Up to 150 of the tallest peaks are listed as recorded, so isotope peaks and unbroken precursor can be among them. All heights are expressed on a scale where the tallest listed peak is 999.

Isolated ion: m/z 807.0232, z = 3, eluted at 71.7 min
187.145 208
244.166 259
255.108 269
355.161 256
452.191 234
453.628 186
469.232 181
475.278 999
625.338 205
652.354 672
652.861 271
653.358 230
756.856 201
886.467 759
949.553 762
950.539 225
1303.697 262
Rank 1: S(ph)ANNT(ph)PELEPGAEPPQKSPAPK (about even, 60%)
Peak assignments: 244.17 [y2 +PK]; 949.55 [y9]; 475.28 [y9++]; 1303.70 [y13]; 652.35 [y13++]; 886.47 [y17++]; 255.11 [b3-H3PO4]; 355.16 [internal-EPGA]; 469.23 [internal-PELE]; 652.86 [y13++ iso1]; 653.36 [y13++ iso2]

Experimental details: The sample derives from Caenorhabditis elegans. Experimental condition: material: whole animals, neuronal proteins labelled by TurboID; genotype: pan-neuronal pkc-1(A160E) gain of function; pan-neuronal TurboID; time: young adult; extract: streptavidin-enriched proteins, phosphopeptides. Digestion: trypsin. Instrument = Q Exactive HF; fragmentation = HCD.